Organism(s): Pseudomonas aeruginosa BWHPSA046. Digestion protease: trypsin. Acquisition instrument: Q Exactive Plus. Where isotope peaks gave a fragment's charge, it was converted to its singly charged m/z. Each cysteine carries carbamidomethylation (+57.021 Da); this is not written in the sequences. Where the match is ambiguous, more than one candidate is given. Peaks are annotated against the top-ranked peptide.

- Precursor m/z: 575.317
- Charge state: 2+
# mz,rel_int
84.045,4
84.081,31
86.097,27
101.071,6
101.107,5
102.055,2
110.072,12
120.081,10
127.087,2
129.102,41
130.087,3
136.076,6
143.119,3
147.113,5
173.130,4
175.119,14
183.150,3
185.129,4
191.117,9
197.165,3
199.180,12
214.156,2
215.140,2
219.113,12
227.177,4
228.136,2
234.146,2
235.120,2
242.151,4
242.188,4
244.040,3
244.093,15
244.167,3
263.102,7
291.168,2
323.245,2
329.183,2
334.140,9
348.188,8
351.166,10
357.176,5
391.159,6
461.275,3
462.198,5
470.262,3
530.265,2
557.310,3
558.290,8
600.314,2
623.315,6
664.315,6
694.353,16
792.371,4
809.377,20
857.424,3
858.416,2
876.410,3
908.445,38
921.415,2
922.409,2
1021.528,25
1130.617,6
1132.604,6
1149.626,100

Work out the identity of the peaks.
| m/z | ion |
|---|---|
| 175.119 | y1 |
| 623.315 | y5 |
| 694.353 | y6 |
| 809.377 | y7 |
| 908.445 | y8 |
| 1021.528 | y9 |
| 242.188 | b2 |
| 323.245 | b3-H2O |
| 101.107 | a1 |
| 1149.626 | precursor |
| 84.045 | E-H2O immonium |
| 84.081 | K-NH3 immonium |
| 86.097 | L/I immonium |
| 102.055 | E immonium |
| 120.081 | F immonium |

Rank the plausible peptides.
* KLVDATFAER | confident, 99%